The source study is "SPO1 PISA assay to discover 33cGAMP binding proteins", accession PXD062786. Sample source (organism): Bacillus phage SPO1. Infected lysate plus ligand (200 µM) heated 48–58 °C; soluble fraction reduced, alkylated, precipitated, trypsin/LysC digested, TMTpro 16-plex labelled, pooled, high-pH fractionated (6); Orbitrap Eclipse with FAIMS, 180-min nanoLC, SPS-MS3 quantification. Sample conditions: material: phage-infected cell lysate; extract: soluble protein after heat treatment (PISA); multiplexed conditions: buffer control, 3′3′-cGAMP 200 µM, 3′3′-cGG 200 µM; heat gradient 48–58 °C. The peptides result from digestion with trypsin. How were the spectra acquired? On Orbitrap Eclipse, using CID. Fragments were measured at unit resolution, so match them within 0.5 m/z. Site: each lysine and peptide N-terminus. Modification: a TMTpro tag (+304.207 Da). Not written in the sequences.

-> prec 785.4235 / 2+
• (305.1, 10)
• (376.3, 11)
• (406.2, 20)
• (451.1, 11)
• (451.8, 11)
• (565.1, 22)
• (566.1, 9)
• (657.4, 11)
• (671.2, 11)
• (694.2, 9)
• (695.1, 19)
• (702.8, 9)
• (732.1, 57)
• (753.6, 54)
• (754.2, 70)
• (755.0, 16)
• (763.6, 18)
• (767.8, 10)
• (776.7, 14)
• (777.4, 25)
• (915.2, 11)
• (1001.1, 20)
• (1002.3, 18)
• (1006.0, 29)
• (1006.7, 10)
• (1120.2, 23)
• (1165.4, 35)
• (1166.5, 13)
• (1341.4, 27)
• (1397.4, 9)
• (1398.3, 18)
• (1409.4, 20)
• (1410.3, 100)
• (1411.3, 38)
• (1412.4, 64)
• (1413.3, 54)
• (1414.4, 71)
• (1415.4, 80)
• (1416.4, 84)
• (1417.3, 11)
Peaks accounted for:
451.1 → y(1)+
565.1 → y(2)+
694.2 → y(3)+
1001.1 → y(6)+
406.2 → b(1)+
695.1 → b(4)-H2O+
566.1 → y(2)+ isotope
First choice: TYSGYENK - more likely than not, 70%
Measured neutral mass: 1568.832 Da